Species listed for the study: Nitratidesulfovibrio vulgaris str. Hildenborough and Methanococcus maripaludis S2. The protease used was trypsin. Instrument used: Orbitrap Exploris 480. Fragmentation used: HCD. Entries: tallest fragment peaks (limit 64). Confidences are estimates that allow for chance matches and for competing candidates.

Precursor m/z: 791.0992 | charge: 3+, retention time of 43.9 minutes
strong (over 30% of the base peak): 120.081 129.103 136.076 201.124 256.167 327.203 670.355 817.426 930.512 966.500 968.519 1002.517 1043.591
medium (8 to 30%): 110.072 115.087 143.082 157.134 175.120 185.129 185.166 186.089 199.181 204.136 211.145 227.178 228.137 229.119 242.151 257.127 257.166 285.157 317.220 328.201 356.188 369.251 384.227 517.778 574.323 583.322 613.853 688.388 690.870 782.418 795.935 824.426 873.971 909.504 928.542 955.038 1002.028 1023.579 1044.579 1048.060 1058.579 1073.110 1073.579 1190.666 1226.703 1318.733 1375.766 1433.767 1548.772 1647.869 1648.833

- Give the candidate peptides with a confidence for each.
  1) AAILAGGAVVDDQFILFSHELGK - very high, 99%

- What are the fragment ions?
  {"110.072": "immonium H", "115.087": "a2", "120.081": "immonium F", "129.103": "y1-H2O", "143.082": "b2", "157.134": "internal AI-CO", "185.129": "internal AI", "186.089": "internal AGG", "199.181": "internal IL-CO", "204.136": "y2", "227.178": "internal IL", "228.137": "internal GAV", "242.151": "internal LAG", "256.167": "b3", "257.127": "internal AGGA", "285.157": "internal GGAV", "317.220": "y3", "327.203": "internal GAVV", "369.251": "b4", "583.322": "y5", "670.355": "y6", "817.426": "y7", "824.426": "y14++", "873.971": "y15++", "930.512": "y8", "966.500": "y18++", "1002.028": "y19++", "1043.591": "y9", "1058.579": "y20++", "1190.666": "y10", "1318.733": "y11", "1433.767": "y12", "1548.772": "y13", "1647.869": "y14"}

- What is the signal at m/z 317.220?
  The ion y3 gives the peak at m/z 317.220; it corresponds to the last 3 residues (LGK), charge 1+.